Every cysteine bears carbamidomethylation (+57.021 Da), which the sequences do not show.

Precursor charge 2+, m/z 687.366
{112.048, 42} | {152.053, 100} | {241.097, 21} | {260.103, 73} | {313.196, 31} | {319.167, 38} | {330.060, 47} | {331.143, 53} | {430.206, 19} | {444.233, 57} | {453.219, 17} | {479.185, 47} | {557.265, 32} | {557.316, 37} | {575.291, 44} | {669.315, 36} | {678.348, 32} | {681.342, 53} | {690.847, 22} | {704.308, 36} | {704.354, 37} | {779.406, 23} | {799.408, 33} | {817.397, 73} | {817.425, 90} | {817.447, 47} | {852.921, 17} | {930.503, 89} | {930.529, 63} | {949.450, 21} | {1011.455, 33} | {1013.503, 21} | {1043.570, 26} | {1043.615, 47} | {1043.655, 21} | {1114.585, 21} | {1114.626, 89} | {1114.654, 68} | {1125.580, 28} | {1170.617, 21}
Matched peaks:
260.10  b2
319.17  y3
331.14  b3
444.23  b4
557.27  y5-H2O
557.32  b5
678.35  p-H2O++
704.31  y6
799.41  y7-H2O
817.40  y7
930.50  y8
1043.57  y9
1114.63  y10
First choice: MQALLLEQQDGK, probability 99%
Modifications: none
Intensity explained: 39%
Bonds covered: 6 of 11
Protein: Probable acrylyl-CoA reductase AcuI (acuI, P26646)
Neutral mass: 1372.717 Da

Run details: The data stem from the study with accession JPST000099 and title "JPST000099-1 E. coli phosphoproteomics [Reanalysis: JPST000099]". Taxon: Escherichia coli. Sample conditions: extract: phosphopeptide enrichment. Peptides were generated by digestion with trypsin. Data acquired on TripleTOF 5600.